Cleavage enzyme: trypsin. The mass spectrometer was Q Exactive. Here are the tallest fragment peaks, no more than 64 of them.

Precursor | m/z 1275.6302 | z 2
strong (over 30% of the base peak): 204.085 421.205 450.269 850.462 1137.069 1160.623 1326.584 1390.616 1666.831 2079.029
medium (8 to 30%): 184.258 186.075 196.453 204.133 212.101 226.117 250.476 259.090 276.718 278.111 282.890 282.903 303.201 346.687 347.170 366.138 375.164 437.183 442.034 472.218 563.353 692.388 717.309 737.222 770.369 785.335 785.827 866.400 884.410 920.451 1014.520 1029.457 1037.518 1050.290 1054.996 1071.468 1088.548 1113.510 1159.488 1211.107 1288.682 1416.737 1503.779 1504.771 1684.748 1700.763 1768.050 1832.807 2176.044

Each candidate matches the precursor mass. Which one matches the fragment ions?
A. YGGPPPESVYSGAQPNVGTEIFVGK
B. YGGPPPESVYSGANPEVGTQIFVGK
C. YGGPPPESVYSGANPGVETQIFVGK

The answer is A. In terms of matched b and y ions, the counts are 21 for A, 16 for B and 16 for C.

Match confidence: confident
Explained peaks:
ion	m/z
y2	204.133
int(PN)	212.101
int(QP)	226.117
b3	278.111
y3	303.201
a4	347.170
b4	375.164
int(PPPE)	421.205
y4	450.269
b5	472.218
y5	563.353
y6	692.388
b8	785.335
y8	850.462
b9-H2O	866.400
b9	884.410
b10-H2O	1029.457
y21++	1088.548
y22++	1137.069
y11	1160.623
y12	1288.682
b14	1390.616
y14	1416.737
y15	1503.779
y15 isotope	1504.771
y16	1666.831
b17	1700.763
y20	2079.029